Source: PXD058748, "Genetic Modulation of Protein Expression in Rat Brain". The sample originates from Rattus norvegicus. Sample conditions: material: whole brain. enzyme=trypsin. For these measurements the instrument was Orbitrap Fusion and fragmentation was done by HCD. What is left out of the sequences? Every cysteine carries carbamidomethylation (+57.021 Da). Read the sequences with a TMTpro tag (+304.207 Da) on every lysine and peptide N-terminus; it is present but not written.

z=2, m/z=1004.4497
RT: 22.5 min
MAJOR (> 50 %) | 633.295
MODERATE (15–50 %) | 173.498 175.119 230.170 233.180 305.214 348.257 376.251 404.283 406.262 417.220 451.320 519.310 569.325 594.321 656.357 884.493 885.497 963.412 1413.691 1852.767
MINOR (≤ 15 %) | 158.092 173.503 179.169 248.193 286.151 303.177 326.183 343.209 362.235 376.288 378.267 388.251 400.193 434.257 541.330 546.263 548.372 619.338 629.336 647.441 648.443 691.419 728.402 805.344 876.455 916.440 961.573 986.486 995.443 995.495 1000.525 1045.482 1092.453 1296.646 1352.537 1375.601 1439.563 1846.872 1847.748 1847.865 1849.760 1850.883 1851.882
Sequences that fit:
1. TYSMEEGTGDSENQR (99%)
Calculated mass: 2006.8812 Da; Error: +1.8 ppm; Share of listed intensity explained: 42%; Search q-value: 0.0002
Fragment assignments: 633.295 [y5], 305.214 [tag ion], 406.262 [b1], 175.119 [y1], 963.412 [y9], 656.357 [b3], 417.220 [y3], 569.325 [b2], 1045.482 [b6], 400.193 [y3-NH3], 286.151 [y2-NH3], 1352.537 [y12], 1375.601 [b10], 916.440 [b5], 1092.453 [y10], 303.177 [y2], 995.443 [precursor-H2O(2+)], 546.263 [y4], 1439.563 [y13], 805.344 [y7], 541.330 [a2], 378.267 [a1], 158.092 [y1-NH3]